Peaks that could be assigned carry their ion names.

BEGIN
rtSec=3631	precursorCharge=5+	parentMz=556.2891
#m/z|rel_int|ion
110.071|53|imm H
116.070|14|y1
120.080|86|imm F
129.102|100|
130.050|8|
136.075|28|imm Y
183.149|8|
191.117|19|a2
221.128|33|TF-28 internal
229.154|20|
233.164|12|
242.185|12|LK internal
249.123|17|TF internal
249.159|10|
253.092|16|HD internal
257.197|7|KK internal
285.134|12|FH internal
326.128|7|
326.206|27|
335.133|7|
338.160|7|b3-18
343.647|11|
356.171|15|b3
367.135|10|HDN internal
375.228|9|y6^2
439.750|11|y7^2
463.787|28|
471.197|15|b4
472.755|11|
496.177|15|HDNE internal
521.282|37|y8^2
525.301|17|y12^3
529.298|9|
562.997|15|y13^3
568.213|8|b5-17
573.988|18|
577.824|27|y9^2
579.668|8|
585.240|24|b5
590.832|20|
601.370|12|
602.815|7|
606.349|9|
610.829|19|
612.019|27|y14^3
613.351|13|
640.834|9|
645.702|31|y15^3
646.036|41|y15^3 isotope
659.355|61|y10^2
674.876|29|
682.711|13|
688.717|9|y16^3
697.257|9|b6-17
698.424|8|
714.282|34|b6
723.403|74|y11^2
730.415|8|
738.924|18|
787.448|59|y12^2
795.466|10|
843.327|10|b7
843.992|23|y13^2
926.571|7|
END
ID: AFHDNEETFLKKYLYEIARRHP
Reliability: 99%
Modifications: none
Calculated mass: 2776.4085 Da
Mass error: +0.2 ppm
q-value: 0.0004
Source protein: Albumin (ALB, P02768)

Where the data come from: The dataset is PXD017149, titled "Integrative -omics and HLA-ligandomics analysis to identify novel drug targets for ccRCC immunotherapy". The specimen is from Homo sapiens. Experimental condition: material: tumor tissue; clinical group: clear cell renal cell carcinoma; extract: HLA class II peptides (Tü39 and L243 immunoprecipitation). The peptides went into the measurement without being digested by a protease. Acquisition: HCD on LTQ Orbitrap.